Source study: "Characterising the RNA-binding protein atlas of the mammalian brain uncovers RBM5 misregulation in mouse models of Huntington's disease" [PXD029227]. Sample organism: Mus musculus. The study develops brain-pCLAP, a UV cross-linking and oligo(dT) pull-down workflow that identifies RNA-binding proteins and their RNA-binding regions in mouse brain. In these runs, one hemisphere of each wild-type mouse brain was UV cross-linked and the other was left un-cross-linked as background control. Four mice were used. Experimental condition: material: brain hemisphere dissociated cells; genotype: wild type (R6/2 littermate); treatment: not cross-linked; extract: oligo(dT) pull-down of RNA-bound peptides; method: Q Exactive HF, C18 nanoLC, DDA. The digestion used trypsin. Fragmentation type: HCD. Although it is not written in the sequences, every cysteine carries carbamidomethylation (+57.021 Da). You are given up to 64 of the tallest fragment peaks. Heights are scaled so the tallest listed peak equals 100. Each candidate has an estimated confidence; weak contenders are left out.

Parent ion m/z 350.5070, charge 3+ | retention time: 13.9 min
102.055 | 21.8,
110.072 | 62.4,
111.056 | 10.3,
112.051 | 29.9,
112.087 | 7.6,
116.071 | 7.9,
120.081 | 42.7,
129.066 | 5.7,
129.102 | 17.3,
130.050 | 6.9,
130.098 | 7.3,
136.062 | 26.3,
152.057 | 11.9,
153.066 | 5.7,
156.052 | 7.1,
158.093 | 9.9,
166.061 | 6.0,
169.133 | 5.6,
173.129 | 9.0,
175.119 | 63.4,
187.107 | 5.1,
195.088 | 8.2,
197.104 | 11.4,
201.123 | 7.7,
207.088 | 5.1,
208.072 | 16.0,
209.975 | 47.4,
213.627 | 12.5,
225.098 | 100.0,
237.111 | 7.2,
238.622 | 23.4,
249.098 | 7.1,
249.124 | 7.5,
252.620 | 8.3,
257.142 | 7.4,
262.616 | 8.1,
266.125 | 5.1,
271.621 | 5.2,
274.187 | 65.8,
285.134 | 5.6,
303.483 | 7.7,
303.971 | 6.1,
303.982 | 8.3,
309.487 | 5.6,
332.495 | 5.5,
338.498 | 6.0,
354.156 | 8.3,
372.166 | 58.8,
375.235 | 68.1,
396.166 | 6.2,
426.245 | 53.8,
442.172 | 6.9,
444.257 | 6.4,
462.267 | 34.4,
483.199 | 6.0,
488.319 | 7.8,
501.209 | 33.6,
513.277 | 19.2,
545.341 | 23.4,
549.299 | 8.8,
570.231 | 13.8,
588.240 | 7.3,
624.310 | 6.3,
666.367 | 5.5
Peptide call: SHFESSTVR
Match probability: 0.99
Alternative assignments: n/a
Mods: none; Formula: C44H68N14O16; Calculated mass: 1048.4938 Da; Error: +5.1 ppm; Intensity explained: 58%; Backbone bonds with an ion: 7 of 8; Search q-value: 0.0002; Taxon: Mus musculus; Neutral mass: 1048.499 Da; Order not shown by the fragments: S1-H2
Fragment annotation:
175.119	y1
274.187	y2
375.235	y3
462.267	y4
549.299	y5
225.098	b2
372.166	b3
501.209	b4
588.240	b5
158.093	y1-NH3
444.257	y4-H2O
207.088	b2-H2O
354.156	b3-H2O
483.199	b4-H2O
570.231	b5-H2O
197.104	a2
173.129	int(TV-CO)
201.123	int(TV)
257.142	int(HF-CO)
285.134	int(HF)
102.055	E immonium
110.072	H immonium
112.087	R-NH3 immonium
120.081	F immonium